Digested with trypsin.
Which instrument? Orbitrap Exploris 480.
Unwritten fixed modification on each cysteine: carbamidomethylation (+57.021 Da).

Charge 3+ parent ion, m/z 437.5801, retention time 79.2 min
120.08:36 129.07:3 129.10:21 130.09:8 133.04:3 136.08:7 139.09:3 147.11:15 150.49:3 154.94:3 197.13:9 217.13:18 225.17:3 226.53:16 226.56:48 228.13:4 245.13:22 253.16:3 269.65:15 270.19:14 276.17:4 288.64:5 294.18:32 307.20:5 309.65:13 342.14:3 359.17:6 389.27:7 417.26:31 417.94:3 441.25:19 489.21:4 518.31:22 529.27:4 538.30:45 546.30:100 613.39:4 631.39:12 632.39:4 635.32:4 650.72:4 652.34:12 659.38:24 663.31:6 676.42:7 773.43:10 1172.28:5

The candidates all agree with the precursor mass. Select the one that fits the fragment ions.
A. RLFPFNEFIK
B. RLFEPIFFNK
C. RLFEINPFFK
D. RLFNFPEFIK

(C)
Matching the b and y ions to the spectrum gives 3 for A, 4 for B, 11 for C and 3 for D.

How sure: almost certain, 99%
Assignments: {"F immonium": 120.08, "y1-H2O": 129.10, "y1-NH3": 130.09, "y1": 147.11, "internal-PF-CO": 217.13, "internal-IN": 228.13, "internal-PF": 245.13, "b2-NH3": 253.16, "y4++": 269.65, "b2": 270.19, "y2-H2O": 276.17, "y2": 294.18, "internal-NPF": 359.17, "a3": 389.27, "b3": 417.26, "y3": 441.25, "a4": 518.31, "b4-NH3": 529.27, "y4": 538.30, "b4": 546.30, "a5": 631.39, "y5-NH3": 635.32, "y5": 652.34, "b5": 659.38, "b6": 773.43}